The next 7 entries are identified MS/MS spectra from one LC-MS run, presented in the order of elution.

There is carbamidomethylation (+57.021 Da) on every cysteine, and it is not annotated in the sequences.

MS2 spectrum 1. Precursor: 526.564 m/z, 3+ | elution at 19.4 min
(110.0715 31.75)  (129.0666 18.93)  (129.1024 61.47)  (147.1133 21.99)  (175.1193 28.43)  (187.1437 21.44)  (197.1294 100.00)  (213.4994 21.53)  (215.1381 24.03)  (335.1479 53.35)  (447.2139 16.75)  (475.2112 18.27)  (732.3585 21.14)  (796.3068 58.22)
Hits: {"RSCAHGICGSDAMR": "highly likely"}
Fragment ions: 110.0715 imm. H; 175.1193 y_1; 335.1479 b_6 2+; 447.2139 a_4; 475.2112 b_4; 796.3068 y_7

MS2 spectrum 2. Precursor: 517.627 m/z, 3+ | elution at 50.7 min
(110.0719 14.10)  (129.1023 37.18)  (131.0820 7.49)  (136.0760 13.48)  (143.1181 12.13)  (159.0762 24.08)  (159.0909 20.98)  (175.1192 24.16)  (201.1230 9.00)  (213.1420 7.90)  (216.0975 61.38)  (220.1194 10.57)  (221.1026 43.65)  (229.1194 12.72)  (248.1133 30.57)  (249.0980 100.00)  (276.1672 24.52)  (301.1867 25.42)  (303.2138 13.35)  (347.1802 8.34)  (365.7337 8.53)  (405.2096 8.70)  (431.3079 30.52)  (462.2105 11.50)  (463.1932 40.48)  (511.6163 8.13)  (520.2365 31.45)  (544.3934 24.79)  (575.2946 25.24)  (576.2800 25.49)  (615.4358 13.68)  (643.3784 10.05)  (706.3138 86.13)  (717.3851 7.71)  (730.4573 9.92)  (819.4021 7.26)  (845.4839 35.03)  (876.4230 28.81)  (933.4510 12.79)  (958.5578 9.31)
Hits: {"QHVDLIDDALKRK": "almost certain"}
Fragment ions: 110.0719 imm. H; 129.1023 y_1-H2O; 201.1230 internal-DL-CO; 229.1194 internal-DL; 248.1133 b_2-H2O; 249.0980 b_2-NH3; 303.2138 y_2; 347.1802 b_3-H2O; 365.7337 y_6 2+; 431.3079 y_3; 462.2105 b_4-H2O; 463.1932 b_4-NH3; 544.3934 y_4; 575.2946 b_5-H2O; 576.2800 b_5-NH3; 615.4358 y_5; 643.3784 y_11 2+; 730.4573 y_6; 845.4839 y_7

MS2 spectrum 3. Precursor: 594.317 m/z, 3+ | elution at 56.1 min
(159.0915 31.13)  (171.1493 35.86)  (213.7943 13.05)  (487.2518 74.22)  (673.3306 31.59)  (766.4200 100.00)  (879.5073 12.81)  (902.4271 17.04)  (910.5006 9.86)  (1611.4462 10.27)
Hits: {"VVGRPAADITQWPNEK": "highly likely"}
Fragment ions: 159.0915 imm. W; 171.1493 a_2; 487.2518 y_4; 673.3306 y_5; 766.4200 b_8; 879.5073 b_9

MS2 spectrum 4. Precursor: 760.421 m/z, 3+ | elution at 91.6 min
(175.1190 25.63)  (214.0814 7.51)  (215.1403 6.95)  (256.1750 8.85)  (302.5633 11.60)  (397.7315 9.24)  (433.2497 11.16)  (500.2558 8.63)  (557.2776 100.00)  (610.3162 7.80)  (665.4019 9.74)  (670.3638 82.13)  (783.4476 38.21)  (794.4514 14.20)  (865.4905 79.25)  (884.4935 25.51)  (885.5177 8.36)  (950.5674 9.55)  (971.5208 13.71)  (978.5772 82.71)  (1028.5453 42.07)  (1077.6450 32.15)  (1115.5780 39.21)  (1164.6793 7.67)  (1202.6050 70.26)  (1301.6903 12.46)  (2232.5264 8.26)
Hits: {"VRPAQLEALVSSGSTILGTSHR": "almost certain"}
Fragment ions: 175.1190 y_1; 215.1403 internal-TI; 256.1750 b_2; 397.7315 b_7 2+; 433.2497 b_8 2+; 500.2558 y_4; 557.2776 y_5; 610.3162 internal-PAQLEA; 665.4019 b_6; 670.3638 y_6; 783.4476 y_7; 794.4514 b_7; 865.4905 b_8; 884.4935 y_8; 971.5208 y_9; 978.5772 b_9; 1028.5453 y_10; 1077.6450 b_10; 1115.5780 y_11; 1164.6793 b_11; 1202.6050 y_12; 1301.6903 y_13

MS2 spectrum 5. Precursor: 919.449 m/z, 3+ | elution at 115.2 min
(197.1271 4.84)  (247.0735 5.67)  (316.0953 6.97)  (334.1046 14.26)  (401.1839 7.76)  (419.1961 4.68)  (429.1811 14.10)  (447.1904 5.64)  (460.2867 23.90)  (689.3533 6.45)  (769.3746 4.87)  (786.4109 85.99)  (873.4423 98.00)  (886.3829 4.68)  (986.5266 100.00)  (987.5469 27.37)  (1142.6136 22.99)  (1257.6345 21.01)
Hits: {"MDSILTSTYGSETLDGVLSPNDTLAR": "highly likely"}
Fragment ions: 247.0735 b_2; 316.0953 b_3-H2O; 334.1046 b_3; 419.1961 a_4; 429.1811 b_4-H2O; 447.1904 b_4; 460.2867 y_4; 689.3533 y_6; 769.3746 y_7-NH3; 786.4109 y_7; 873.4423 y_8; 986.5266 y_9; 1142.6136 y_11; 1257.6345 y_12

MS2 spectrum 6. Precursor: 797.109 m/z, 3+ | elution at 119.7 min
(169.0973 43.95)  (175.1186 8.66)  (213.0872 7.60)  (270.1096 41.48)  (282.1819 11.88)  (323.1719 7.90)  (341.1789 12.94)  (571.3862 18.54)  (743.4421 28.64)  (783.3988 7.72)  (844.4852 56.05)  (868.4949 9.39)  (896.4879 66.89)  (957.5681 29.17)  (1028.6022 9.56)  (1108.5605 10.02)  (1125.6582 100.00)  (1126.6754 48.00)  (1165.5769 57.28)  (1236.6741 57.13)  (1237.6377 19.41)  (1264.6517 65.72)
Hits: {"(ac)-TTPVRDALPDGVPALTGDVLAIR": "almost certain"}
Fragment ions: 169.0973 internal-PA; 175.1186 y_1; 213.0872 internal-PD; 270.1096 internal-PDG; 282.1819 internal-ALP; 571.3862 y_5; 743.4421 y_7; 783.3988 b_7; 844.4852 y_8; 896.4879 b_8; 957.5681 y_9; 1028.6022 y_10; 1108.5605 b_10; 1125.6582 y_11; 1165.5769 b_11; 1264.6517 b_12

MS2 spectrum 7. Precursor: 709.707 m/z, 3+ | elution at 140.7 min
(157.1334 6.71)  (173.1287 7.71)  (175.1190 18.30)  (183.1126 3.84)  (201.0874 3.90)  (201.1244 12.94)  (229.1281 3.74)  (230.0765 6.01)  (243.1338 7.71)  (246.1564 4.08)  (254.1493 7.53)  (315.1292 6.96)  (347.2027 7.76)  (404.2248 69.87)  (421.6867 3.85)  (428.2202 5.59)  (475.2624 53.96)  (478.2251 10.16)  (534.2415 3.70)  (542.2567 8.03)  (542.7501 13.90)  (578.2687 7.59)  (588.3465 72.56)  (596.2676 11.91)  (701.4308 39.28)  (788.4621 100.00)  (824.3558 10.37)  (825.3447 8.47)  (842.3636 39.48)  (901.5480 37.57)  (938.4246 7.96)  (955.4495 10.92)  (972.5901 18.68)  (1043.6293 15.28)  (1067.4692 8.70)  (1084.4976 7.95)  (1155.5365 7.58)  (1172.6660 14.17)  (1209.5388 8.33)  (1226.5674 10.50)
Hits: {"QADLNANDIEAAISIIAGTAR": "almost certain"}
Fragment ions: 173.1287 internal-IS-CO; 175.1190 y_1; 183.1126 internal-IS-H2O; 201.0874 internal-EA; 201.1244 internal-IS; 229.1281 y_2-NH3; 230.0765 internal-ND; 243.1338 internal-IE; 246.1564 y_2; 315.1292 b_3; 347.2027 y_3; 404.2248 y_4; 475.2624 y_5; 542.2567 b_5; 588.3465 y_6; 596.2676 b_6-NH3; 701.4308 y_7; 788.4621 y_8; 824.3558 b_8-H2O; 825.3447 b_8-NH3; 842.3636 b_8; 901.5480 y_9; 938.4246 b_9-NH3; 955.4495 b_9; 972.5901 y_10; 1043.6293 y_11; 1067.4692 b_10-NH3; 1084.4976 b_10; 1155.5365 b_11; 1172.6660 y_12; 1209.5388 b_12-NH3; 1226.5674 b_12

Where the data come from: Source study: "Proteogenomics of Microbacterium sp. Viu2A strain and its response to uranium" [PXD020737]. Sample organism: Microbacterium sp. Recorded for this sample: strain: Viu2A. Proteolysis: trypsin. The measurements were made on Q Exactive HF.